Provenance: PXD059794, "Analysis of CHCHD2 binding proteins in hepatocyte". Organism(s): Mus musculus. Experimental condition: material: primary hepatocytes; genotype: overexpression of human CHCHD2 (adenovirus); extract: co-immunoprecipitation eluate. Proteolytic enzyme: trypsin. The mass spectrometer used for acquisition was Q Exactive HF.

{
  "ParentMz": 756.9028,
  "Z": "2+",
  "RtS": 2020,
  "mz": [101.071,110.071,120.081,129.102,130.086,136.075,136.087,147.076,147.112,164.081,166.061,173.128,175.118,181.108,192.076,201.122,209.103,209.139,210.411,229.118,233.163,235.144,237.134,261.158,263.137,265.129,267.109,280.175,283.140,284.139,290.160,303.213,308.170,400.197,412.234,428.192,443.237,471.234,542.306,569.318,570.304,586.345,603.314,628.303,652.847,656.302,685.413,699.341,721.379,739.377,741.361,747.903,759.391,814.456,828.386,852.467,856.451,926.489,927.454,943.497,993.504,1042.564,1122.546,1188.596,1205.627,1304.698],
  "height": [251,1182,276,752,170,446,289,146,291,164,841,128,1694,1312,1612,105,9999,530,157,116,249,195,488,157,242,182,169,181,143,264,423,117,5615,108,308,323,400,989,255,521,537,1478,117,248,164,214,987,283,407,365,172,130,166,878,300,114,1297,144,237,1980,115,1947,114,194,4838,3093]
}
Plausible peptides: {"AHVYVEEVPWKR": "99%"}
Modified residues: none | Molecular formula: C71H105N19O18 | Calculated monoisotopic mass: 1511.7885 Da | Explained intensity: 82% | Bond coverage: 10 of 11 | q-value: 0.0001 | Source protein: Uricase (Uox, P25688)
Peaks accounted for:
* 175.118 = y1
* 303.213 = y2
* 586.345 = y4
* 685.413 = y5
* 814.456 = y6
* 943.497 = y7
* 1042.564 = y8
* 1205.627 = y9
* 603.314 = y9++
* 1304.698 = y10
* 652.847 = y10++
* 721.379 = y11++
* 209.103 = b2
* 308.170 = b3
* 471.234 = b4
* 570.304 = b5
* 699.341 = b6
* 828.386 = b7
* 927.454 = b8
* 569.318 = y4-NH3
* 1188.596 = y9-NH3
* 290.160 = b3-H2O
* 181.108 = a2
* 280.175 = a3
* 443.237 = a4
* 542.306 = a5
* 201.122 = internal VE-CO
* 209.139 = internal HV-CO
* 229.118 = internal VE
* 235.144 = internal VY-CO
* 237.134 = internal HV
* 263.137 = internal VY
* 284.139 = internal PW
* 400.197 = internal HVY
* 412.234 = internal PWK
* 110.071 = immonium H
* 136.075 = immonium Y